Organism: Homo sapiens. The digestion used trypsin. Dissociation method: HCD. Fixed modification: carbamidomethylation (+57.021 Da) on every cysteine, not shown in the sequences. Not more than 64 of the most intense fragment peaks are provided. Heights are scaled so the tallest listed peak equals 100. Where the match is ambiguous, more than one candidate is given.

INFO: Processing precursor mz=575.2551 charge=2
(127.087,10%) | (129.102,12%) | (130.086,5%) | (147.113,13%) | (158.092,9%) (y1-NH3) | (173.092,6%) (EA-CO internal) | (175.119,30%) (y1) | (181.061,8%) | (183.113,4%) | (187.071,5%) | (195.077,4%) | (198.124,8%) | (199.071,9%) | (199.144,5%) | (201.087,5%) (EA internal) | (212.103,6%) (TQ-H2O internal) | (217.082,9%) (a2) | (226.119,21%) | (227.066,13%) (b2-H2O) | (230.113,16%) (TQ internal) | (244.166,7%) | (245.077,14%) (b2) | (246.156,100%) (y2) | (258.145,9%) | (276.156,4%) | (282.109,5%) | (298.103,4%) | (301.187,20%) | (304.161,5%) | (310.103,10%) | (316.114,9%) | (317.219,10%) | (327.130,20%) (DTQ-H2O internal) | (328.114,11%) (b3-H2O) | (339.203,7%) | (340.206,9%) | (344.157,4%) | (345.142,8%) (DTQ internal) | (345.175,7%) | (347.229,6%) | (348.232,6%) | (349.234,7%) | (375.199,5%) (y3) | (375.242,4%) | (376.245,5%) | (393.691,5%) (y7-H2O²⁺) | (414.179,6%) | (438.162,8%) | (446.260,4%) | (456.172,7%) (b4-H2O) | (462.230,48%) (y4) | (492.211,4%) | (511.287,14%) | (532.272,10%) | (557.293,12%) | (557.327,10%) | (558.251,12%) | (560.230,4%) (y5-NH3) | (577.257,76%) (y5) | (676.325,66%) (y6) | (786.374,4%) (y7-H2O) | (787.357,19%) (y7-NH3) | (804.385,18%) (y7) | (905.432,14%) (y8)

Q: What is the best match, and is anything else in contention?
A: EDTQVDSEAR
ID confidence: near certain, 99%
Next best: n/a

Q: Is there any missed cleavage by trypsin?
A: No site was missed.

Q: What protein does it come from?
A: Neural cell adhesion molecule L1 (L1CAM, P32004), residues 1157 to 1166.